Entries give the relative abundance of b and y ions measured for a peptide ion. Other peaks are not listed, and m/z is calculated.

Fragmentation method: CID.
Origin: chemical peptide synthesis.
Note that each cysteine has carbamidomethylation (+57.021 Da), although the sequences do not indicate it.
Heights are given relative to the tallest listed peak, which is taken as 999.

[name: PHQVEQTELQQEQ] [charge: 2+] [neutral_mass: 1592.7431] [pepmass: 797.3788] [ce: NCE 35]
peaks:
* 235.119 (30) b2
* 276.119 (30) y2
* 363.178 (40) b3
* 404.178 (80) y3
* 462.246 (80) b4
* 475.222 (20) b8^2
* 531.764 (10) b9^2
* 532.236 (90) y4
* 591.289 (140) b5
* 595.794 (70) b10^2
* 645.320 (160) y5
* 659.823 (220) b11^2
* 719.347 (250) b6
* 724.344 (999) b12^2
* 748.852 (10) y12^2
* 774.363 (70) y6
* 820.395 (120) b7
* 875.411 (120) y7
* 949.437 (400) b8
* 1003.469 (90) y8
* 1062.521 (569) b9
* 1132.512 (60) y9
* 1190.580 (569) b10
* 1231.580 (20) y10
* 1318.639 (240) b11
* 1359.639 (20) y11
* 1447.681 (100) b12
END

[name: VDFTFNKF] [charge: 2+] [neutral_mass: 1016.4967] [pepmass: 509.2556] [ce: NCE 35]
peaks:
* 166.086 (290) y1
* 215.103 (370) b2
* 294.181 (90) y2
* 362.171 (170) b3
* 402.208 (230) y6^2
* 408.224 (190) y3
* 426.716 (200) b7^2
* 459.721 (30) y7^2
* 463.219 (200) b4
* 555.293 (430) y4
* 610.287 (100) b5
* 656.340 (460) y5
* 724.330 (100) b6
* 803.409 (999) y6
* 852.425 (480) b7
* 918.436 (120) y7
END

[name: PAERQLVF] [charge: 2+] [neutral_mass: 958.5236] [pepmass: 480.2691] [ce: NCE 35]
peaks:
* 166.086 (140) y1
* 169.097 (20) b2
* 265.155 (70) y2
* 291.653 (20) b5^2
* 298.140 (20) b3
* 348.195 (450) b6^2
* 397.730 (999) b7^2
* 454.241 (20) b4
* 582.299 (20) b5
* 662.398 (20) y5
* 695.383 (260) b6
* 791.441 (40) y6
* 794.452 (260) b7
* 862.478 (20) y7
END

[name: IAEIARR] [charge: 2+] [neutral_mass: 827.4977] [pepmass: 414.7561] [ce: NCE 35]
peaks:
* 175.119 (999) y1
* 185.128 (470) b2
* 258.174 (881) y4^2
* 314.171 (558) b3
* 322.696 (558) y5^2
* 327.700 (88) b6^2
* 331.220 (147) y2
* 358.214 (970) y6^2
* 402.257 (617) y3
* 427.255 (88) b4
* 498.292 (353) b5
* 515.341 (294) y4
* 644.384 (264) y5
* 654.393 (705) b6
* 715.421 (118) y6
END

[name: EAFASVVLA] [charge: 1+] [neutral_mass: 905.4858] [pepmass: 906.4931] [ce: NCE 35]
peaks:
* 401.276 (35) y4
* 419.193 (12) b4
* 488.308 (35) y5
* 559.345 (35) y6
* 605.293 (279) b6
* 704.361 (859) b7
* 706.413 (35) y7
* 777.451 (23) y8
* 817.445 (999) b8
END

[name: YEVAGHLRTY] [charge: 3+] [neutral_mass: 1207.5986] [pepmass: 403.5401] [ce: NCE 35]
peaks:
* 182.081 (10) y1
* 220.119 (20) y3^2
* 276.661 (20) y4^2
* 283.129 (20) y2
* 293.113 (569) b2
* 329.153 (30) b6^2
* 345.190 (110) y5^2
* 392.182 (90) b3
* 409.219 (320) y7^2
* 439.230 (60) y3
* 458.754 (549) y8^2
* 463.746 (10) b8^2
* 514.270 (669) b9^2
* 523.275 (999) y9^2
* 552.314 (130) y4
* 689.373 (10) y5
* 746.394 (60) y6
* 817.432 (20) y7
END

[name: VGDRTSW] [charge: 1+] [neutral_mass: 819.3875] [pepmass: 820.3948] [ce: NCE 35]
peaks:
* 272.124 (20) b3
* 292.129 (10) y2
* 393.177 (10) y3
* 428.225 (250) b4
* 529.273 (100) b5
* 549.278 (999) y4
* 616.305 (220) b6
* 664.305 (70) y5
* 721.326 (30) y6
END

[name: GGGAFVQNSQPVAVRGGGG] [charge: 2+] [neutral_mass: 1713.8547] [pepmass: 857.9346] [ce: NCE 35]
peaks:
* 390.177 (30) b5
* 403.205 (230) y5
* 489.246 (60) b6
* 502.273 (170) y6
* 573.310 (370) y7
* 613.815 (10) y13^2
* 617.304 (50) b7
* 663.350 (20) y14^2
* 672.379 (30) y8
* 731.347 (30) b8
* 734.886 (80) b15^2
* 736.884 (60) y15^2
* 763.397 (40) b16^2
* 769.432 (999) y9
* 772.402 (10) y16^2
* 791.908 (50) b17^2
* 800.913 (80) y17^2
* 818.379 (60) b9
* 820.419 (120) b18^2
* 829.424 (30) y18^2
* 897.490 (110) y10
* 946.438 (240) b10
* 984.522 (140) y11
* 1043.490 (10) b11
* 1098.565 (190) y12
* 1142.559 (170) b12
* 1213.596 (90) b13
* 1226.624 (210) y13
* 1312.664 (160) b14
* 1325.692 (80) y14
* 1472.760 (20) y15
END